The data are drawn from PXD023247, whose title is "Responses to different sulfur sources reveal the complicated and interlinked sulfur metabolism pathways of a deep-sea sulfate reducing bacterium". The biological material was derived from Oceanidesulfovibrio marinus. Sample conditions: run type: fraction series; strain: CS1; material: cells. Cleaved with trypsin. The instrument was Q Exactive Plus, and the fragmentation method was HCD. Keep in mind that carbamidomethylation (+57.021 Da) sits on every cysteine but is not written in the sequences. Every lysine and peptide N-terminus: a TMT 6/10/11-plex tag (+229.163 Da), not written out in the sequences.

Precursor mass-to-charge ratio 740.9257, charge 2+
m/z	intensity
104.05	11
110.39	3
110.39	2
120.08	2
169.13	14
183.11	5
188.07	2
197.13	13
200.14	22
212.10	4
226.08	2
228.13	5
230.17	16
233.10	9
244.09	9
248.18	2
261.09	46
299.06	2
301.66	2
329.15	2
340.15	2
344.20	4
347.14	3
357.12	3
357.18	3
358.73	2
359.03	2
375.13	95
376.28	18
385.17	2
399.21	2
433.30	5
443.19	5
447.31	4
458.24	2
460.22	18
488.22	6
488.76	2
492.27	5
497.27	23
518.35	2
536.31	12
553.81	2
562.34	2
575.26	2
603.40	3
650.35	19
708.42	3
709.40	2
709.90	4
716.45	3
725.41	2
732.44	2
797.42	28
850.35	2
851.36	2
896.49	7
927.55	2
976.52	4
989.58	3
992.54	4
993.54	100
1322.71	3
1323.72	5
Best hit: FN(deam)GLSEGVAK, low, 60%; else something else, low, 40%
Explained peaks: y1 376.28, intact tag 230.17, b2 492.27, y2 447.31, y4 603.40, y8 989.58, imm(F) 120.08, y5 732.44